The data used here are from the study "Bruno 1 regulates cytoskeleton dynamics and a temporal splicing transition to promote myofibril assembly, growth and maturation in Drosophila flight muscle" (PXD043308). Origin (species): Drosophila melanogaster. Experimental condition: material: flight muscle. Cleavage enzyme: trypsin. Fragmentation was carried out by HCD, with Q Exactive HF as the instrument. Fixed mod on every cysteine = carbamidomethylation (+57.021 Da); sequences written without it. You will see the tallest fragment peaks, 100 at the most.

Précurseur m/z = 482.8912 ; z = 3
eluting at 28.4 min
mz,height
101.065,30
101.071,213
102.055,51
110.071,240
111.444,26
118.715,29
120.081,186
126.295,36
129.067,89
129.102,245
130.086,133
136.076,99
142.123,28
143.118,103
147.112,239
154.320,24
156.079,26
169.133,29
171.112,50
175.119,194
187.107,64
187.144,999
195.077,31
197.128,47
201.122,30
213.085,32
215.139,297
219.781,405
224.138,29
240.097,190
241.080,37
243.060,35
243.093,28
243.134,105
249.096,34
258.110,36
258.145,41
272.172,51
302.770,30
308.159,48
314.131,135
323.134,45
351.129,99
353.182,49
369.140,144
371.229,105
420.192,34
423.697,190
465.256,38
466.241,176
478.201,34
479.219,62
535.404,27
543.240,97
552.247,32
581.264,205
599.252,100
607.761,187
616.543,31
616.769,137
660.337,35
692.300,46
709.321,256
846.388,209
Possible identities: {"TLEEQHQDYQR": "almost certain"}
Modifications: none
Formula: C60H91N19O23
Calculated mass: 1445.6535 Da
Explained intensity: 56%
Protein match: Bruchpilot, isoform N (brp, A0ACD4DAP6)
Organism: Drosophila melanogaster
Measured neutral mass: 1445.652 Da
What each peak is: immonium Q = 101.071, immonium E = 102.055, immonium H = 110.071, immonium Y = 136.076, y1 = 175.119, a2 = 187.144, b2-H2O = 197.128, b2 = 215.139, int EQ-H2O = 240.097, int LE = 243.134, int EQ = 258.110, y6²⁺ = 423.697, y3 = 466.241, y8-H2O²⁺ = 543.240, y8²⁺ = 552.247, y4 = 581.264, y9-H2O²⁺ = 607.761, y9²⁺ = 616.769, y5-NH3 = 692.300, y5 = 709.321, y6 = 846.388